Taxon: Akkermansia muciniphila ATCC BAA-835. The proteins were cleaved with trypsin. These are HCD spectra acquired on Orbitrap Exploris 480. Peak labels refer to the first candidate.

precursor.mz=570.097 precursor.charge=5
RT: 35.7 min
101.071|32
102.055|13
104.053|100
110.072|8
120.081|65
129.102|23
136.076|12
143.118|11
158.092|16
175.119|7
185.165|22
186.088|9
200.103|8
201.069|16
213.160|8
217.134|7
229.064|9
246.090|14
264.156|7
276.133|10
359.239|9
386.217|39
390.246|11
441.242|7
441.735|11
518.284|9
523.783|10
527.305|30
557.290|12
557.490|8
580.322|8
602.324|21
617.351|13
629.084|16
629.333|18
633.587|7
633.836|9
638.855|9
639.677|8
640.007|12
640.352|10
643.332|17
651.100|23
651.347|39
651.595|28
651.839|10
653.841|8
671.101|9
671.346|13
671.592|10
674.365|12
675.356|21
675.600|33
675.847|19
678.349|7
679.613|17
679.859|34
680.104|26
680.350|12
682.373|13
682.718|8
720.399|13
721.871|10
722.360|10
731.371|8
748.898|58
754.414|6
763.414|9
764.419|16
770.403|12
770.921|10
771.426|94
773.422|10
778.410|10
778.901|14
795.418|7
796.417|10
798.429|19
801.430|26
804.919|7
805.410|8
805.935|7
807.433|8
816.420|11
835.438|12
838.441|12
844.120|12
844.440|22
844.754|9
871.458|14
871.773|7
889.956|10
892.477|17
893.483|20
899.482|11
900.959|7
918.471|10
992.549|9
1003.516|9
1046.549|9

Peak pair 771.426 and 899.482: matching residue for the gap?
The spacing of 128.056 matches glutamine (Q), whose residue mass is 128.059.

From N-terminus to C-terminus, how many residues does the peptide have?
Residue count: 23.

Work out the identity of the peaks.
y3 390.246
y4 527.305
y4++ 264.156
y5 674.365
y6 771.426
y6++ 386.217
y7 899.482
y8 1046.549
y8++ 523.783
y9++ 580.322
y15+++ 639.677
y16+++ 682.373
y19+++ 801.430
y20+++ 844.120
b2 246.090
b15++ 900.959
y1-H2O 129.102
y7-H2O++ 441.242
y7-NH3++ 441.735
b2-NH3 229.064
immonium Q 101.071
immonium E 102.055
immonium M 104.053
immonium H 110.072
immonium F 120.081
y15+++ isotope 640.007

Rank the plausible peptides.
MNAQDELKIRDMEILFQPFHSRK
Estimated probability: 99%
Likely also present: VTKLLPYGAFVELEK, charge 3, m/z 569.66; its peaks: y4 518.284, y5 617.351, y6 764.419, y8 892.477